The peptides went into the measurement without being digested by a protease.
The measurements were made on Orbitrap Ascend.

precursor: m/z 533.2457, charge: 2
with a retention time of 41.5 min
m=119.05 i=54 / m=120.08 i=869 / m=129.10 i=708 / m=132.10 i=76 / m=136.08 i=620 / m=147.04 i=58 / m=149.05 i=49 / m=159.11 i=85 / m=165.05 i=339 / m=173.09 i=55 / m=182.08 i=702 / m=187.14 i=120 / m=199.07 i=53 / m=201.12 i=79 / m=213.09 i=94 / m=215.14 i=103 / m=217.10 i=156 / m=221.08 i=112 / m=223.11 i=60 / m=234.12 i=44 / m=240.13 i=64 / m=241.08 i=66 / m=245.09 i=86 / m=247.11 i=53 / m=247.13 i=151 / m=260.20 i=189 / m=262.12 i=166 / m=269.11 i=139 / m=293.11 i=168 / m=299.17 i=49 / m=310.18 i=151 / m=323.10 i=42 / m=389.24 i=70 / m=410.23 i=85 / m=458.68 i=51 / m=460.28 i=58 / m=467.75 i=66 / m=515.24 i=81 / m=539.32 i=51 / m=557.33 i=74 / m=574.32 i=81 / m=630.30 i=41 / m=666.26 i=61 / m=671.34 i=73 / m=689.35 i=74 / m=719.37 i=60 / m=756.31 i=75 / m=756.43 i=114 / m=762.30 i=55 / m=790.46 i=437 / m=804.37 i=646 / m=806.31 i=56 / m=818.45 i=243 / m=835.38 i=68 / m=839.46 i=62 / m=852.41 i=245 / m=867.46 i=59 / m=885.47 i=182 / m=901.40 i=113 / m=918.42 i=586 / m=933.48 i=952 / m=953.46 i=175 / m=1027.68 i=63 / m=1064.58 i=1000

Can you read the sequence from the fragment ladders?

The precursor's neutral mass is 1064.477 Da, given m/z 533.2457 and charge 2+.

Reading from the C-terminal end, the y series starts at water plus a proton (19.018):
y1 132.10: +113.08 = L/I
y2 260.20: +128.10 = K
y3 389.24: +129.04 = E
y4 460.28: +71.04 = A
y5 574.32: +114.04 = N
y6 689.35: +115.03 = D
y7 804.37: +115.02 = D
y8 918.42: +114.05 = N
What remains between the final y ion and the whole peptide (MH+)? 147.06 = F

Spectrum assigned to FNDDNAEKL (calc. 1064.477 Da). The ladders do not distinguish L from I.

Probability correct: 0.99
Matched peaks: 120.08 immonium F; 132.10 y1; 234.12 a2; 245.09 b2-NH3; 260.20 y2; 262.12 b2; 389.24 y3; 460.28 y4; 574.32 y5; 671.34 y6-H2O; 689.35 y6; 804.37 y7; 901.40 y8-NH3; 918.42 y8